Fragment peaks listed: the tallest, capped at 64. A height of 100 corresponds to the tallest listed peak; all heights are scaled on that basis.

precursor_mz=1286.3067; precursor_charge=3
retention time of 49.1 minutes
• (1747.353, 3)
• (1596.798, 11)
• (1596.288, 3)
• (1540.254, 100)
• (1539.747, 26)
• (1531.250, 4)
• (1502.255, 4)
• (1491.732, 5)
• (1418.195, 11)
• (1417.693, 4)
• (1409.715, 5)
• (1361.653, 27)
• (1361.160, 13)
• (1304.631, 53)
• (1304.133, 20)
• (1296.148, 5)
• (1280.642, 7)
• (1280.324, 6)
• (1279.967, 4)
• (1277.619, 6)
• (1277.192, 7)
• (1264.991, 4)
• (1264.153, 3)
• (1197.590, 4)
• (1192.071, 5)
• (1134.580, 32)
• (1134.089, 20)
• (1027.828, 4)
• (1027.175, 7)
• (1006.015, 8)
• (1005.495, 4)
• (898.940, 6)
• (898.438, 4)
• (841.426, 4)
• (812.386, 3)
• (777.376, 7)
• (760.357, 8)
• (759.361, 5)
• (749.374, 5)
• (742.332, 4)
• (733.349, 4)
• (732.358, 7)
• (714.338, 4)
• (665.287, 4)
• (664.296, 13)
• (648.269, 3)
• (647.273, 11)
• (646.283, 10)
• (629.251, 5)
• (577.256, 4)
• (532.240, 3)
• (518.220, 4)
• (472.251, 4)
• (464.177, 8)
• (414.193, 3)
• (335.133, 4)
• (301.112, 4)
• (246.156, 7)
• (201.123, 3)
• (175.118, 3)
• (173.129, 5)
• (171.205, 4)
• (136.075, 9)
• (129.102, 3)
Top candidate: SLYGNELPFLNPQDGTVTINGSTLNM[Oxidation]GSFREIEAR
Conf.: 60%
Precursor neutral mass: 3855.898 Da
Fragment ions: b10 = 1134.580 | y13 = 1539.747 | b6 = 664.296 | b6-18 = 646.283 | imm. Y = 136.075 | internal YGNE = 464.177 | b7-17 = 760.357 | y2 = 246.156 | b7 = 777.376 | a2 = 173.129 | b7-18 = 759.361 | internal GNE = 301.112 | b5-17 = 518.220 | internal PFLN = 472.251 | internal YGN = 335.133 | b2 = 201.123 | y32^2 = 1747.353 | y1 = 175.118

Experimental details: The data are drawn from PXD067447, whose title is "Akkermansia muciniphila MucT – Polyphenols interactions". The sample was sourced from Akkermansia muciniphila ATCC BAA-835. Conditions of this sample: strain: MucT (ATCC BAA-835); material: cells; medium: basal medium; treatment: vehicle control; time: 21 h. Protein digestion was performed with trypsin. Instrument: Orbitrap Exploris 480 (fragmentation by HCD).